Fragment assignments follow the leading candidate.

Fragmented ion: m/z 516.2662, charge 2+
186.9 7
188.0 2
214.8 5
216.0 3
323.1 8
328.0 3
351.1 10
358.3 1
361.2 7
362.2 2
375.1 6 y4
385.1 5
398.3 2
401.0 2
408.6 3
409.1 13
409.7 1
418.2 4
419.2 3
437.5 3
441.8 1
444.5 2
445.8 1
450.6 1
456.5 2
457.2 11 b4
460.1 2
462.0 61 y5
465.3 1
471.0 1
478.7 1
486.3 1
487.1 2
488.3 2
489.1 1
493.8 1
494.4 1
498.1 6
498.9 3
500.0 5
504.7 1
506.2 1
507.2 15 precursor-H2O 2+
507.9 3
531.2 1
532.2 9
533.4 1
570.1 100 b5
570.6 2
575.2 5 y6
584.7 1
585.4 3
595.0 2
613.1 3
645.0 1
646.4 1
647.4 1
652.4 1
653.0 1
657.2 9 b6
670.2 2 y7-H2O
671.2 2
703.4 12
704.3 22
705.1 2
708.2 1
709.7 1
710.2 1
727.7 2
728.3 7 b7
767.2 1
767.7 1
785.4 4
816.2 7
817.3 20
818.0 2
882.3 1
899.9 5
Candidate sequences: {"IDDIISAGDL": 0.99}
Modifications: none
Molecular formula: C44H74N10O18
Monoisotopic mass: 1030.5183 Da
Bonds covered: 4 of 9
Species: Halobacterium salinarum
Measured neutral mass: 1030.518 Da
Specificity: one end was not made by the enzyme

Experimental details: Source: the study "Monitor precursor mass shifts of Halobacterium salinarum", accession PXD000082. Organisms in this study: Halobacterium salinarum and Homo sapiens. Cells lysed; gas vesicles removed by flotation and ultracentrifugation (GV-depleted lysate); proteins trypsin-digested, C18 spin-column cleanup; LC-MS/MS on LTQ-Orbitrap XL, SEQUEST search. Digestion was done with trypsin. How were the ions fragmented? By CID. Fragment m/z values are accurate only to about 0.5.